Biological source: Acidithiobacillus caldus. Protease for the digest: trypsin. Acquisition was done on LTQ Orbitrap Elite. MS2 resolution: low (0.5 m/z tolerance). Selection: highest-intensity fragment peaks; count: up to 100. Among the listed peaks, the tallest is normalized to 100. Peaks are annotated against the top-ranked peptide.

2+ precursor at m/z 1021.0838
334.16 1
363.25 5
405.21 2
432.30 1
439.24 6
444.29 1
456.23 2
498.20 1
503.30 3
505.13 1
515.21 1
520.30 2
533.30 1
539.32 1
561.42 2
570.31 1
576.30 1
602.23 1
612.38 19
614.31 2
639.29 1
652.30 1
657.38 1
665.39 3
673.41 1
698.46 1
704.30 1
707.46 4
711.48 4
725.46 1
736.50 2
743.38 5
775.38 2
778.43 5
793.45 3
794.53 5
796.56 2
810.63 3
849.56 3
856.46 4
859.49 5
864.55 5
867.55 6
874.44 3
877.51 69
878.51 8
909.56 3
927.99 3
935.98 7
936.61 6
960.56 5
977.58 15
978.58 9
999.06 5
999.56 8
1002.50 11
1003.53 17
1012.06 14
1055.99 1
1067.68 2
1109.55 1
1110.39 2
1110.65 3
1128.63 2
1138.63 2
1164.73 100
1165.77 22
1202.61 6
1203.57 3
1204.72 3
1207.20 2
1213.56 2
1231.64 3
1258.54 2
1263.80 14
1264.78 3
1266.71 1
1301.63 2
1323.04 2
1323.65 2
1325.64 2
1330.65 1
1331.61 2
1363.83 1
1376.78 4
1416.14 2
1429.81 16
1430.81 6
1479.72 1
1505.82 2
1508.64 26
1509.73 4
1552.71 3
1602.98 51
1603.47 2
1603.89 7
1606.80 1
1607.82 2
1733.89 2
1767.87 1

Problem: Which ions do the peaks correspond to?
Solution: y6 at 612.38; y7 +V at 711.48; y8 +V at 810.63; y9 +V at 909.56; y12 +PSA at 1164.73; y13 +V at 1263.80; y14 +L at 1376.78; y16 +PE at 1602.98; y17 +M at 1733.89; y17^2 at 867.55; y18^2 +H at 935.98; b4 at 439.24; b6 +PE at 665.39; b7 +L at 778.43; b8 +V at 877.51; b12 at 1231.64; b14 +VV at 1429.81; b8-H2O at 859.49; a8 at 849.56; parent-H2O^2 at 1012.06; b8 iso1 at 878.51; y12 iso1 at 1165.77; y13 iso1 at 1264.78; b14 iso1 at 1430.81

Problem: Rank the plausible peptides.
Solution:
- LGHMPELVPSAVVVPAGIVR 0.99

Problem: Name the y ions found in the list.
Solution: y6, y7, y8, y9, y12, y13, y14, y16, y17 and y18.

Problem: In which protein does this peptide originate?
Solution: Uncharacterized protein (BAE27_10560, A0A1E7YLE7), residues 125 to 144.

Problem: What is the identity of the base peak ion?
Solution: You are looking at y12 at m/z 1164.73, which corresponds to the last 12 residues (PSAVVVPAGIVR), charge 1+.